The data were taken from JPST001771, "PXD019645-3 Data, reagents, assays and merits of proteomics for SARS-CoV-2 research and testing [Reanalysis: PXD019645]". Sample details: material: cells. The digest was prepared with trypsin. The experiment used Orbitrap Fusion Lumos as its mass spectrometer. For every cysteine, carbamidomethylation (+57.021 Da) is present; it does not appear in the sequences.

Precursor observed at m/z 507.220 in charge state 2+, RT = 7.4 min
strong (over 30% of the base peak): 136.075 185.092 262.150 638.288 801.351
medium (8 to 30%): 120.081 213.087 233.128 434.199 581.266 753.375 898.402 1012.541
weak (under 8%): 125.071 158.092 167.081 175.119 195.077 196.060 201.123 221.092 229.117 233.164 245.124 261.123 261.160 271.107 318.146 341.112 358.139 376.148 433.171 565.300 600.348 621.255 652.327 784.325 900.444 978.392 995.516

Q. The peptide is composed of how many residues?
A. 9 amino acid residues.

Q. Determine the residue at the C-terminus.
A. Arginine (R)

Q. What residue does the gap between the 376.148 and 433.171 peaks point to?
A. The gap equals 57.023 and corresponds to glycine (G), which has a residue mass of 57.021.

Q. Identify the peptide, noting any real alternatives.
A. DPYGFGDSR (secure)

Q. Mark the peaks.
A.
120.081,imm(F)
136.075,imm(Y)
158.092,y1-NH3
175.119,y1
185.092,a2
195.077,b2-H2O
213.087,b2
221.092,YG internal
233.128,PY-CO internal
245.124,y2-NH3
261.123,PY internal
262.150,y2
318.146,PYG internal
358.139,b3-H2O
376.148,b3
433.171,b4
434.199,y4
581.266,y5
638.288,y6
784.325,y7-NH3
801.351,y7
898.402,y8